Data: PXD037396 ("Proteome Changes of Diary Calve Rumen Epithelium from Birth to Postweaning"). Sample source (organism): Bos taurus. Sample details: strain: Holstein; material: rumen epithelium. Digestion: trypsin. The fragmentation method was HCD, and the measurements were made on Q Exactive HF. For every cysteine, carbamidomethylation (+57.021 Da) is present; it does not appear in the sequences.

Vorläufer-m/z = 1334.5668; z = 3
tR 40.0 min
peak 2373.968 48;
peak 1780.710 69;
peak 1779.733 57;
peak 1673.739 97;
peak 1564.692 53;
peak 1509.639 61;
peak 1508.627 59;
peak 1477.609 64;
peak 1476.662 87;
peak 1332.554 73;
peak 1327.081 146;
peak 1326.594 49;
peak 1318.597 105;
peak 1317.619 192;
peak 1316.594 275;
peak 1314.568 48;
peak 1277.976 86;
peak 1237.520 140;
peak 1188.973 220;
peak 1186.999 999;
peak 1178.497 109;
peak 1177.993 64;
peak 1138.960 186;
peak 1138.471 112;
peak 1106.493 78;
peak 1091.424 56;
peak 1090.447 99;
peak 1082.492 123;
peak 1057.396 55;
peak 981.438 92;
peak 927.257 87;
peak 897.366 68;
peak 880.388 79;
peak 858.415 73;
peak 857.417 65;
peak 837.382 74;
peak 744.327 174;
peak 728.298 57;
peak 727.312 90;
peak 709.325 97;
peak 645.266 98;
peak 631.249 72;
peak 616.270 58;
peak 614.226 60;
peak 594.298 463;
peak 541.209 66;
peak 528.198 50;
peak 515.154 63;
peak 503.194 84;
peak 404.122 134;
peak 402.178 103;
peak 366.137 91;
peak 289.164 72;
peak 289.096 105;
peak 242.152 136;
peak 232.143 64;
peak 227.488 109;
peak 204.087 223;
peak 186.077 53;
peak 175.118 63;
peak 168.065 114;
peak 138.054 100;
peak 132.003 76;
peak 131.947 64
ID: IQCQDVLECADPVTPPGECCPVCPHTTGGGN(+0.98)TNFGR
Estimated probability: 95%
Elemental formula: C163H253N49O59S5; Precursor mass error: -3.0 ppm; Backbone bonds with an ion: 18 of 35; Protein match: Collagen type V alpha 2 chain (COL5A2, F1N2Y2); Species: Bos taurus; Measured neutral mass: 4000.679 Da; Order not shown by the fragments: I1-Q2, Q4-D5, C9-D11, P12-V13, P16-C23, P24-H25, T32-F34
Ion assignments:
  1186.999 y22^2
  594.298 y5
  1316.594 y13
  744.327 b6
  1327.081 y25-NH3^2
  1237.520 y23^2
  242.152 b2
  404.122 int. CQD
  1082.492 y11
  1138.471 y21^2
  1178.497 y22-NH3^2
  289.096 int. QC
  402.178 b3
  645.266 b5
  709.325 y6
  981.438 y10
  727.312 b6-NH3
  503.194 int. CQDV
  880.388 y9
  1332.554 b11
  541.209 int. PPGEC
  857.417 b7
  232.143 y2
  1177.993 y22-H2O^2
  175.118 y1
  1508.627 y28^2
  1326.594 y25-H2O^2